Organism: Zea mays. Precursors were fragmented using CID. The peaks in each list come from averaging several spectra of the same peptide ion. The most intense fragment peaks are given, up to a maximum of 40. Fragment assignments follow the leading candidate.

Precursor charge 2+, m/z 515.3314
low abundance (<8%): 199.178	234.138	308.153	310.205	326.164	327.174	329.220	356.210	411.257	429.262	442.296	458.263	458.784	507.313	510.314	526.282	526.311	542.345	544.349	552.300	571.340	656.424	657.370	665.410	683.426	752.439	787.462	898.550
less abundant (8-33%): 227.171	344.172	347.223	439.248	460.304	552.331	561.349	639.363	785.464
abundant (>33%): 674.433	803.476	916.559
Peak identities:
m/z 234.138: y2 +SK
m/z 347.223: y3 +L
m/z 460.304: y4 +I
m/z 561.349: y5 +T
m/z 674.433: y6 +L
m/z 803.476: y7 +E
m/z 916.559: y8 +L
m/z 458.784: y8^2+
m/z 227.171: b2 +IL
m/z 356.210: b3 +E
m/z 683.426: b6 +LTI
m/z 329.220: y3-18
m/z 442.296: y4-18
m/z 656.424: y6-18
m/z 785.464: y7-18
m/z 898.550: y8-18
m/z 552.331: b5-18
m/z 665.410: b6-18
m/z 199.178: a2
m/z 326.164: internal ELT-18
m/z 344.172: internal ELT
m/z 327.174: internal ELT-18 iso1
Leading candidate: ILELTILSK
Confidence: high
Next best: none in contention
Modifications: none
Matched intensity: 81%
From protein: NAD(P)H-quinone oxidoreductase subunit 5, chloroplastic (ndhF, P46620)
Residues: 571-579
Protein's organism: Zea mays
Order not shown by the fragments: S8-K9